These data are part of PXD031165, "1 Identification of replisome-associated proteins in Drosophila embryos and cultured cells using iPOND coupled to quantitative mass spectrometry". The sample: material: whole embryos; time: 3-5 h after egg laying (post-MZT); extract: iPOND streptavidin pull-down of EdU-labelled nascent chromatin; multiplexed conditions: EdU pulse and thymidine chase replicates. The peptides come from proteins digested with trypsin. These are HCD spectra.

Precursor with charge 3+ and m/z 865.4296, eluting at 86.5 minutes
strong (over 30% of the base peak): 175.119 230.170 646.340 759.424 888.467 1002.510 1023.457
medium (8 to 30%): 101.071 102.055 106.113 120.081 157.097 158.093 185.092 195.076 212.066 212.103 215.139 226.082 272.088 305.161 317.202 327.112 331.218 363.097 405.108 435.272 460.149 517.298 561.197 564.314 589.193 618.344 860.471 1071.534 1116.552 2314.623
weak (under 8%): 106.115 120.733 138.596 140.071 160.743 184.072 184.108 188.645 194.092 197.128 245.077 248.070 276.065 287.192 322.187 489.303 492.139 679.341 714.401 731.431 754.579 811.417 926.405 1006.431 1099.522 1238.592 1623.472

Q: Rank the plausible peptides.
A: [TMT6plex]-TWELENNIQTLPSC[Carbamidomethyl]DEIFR
Reliability: 99%
Alternatives: -

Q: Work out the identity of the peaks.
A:
y1: 175.119
y2: 322.187
y3: 435.272
y4: 564.314
y5: 679.341
y7: 926.405
y8: 1023.457
b1: 331.218
b2: 517.298
b3: 646.340
b4: 759.424
b5: 888.467
b6: 1002.510
b7: 1116.552
y1-NH3: 158.093
y2-NH3: 305.161
y8-NH3: 1006.431
b7-NH3: 1099.522
a2: 489.303
a3: 618.344
a4: 731.431
a5: 860.471
PS-CO internal: 157.097
PS internal: 185.092
TL-H2O internal: 197.128
TL internal: 215.139
DE internal: 245.077
SC[Carbamidomethyl] internal: 248.070
C[Carbamidomethyl]D internal: 276.065
SC[Carbamidomethyl]D internal: 363.097
C[Carbamidomethyl]DE internal: 405.108
PSC[Carbamidomethyl]D internal: 460.149
SC[Carbamidomethyl]DE internal: 492.139
PSC[Carbamidomethyl]DE internal: 589.193
immonium Q: 101.071
immonium E: 102.055
immonium F: 120.081
intact tag: 230.170

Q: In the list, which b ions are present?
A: b1, b2, b3, b4, b5, b6 and b7.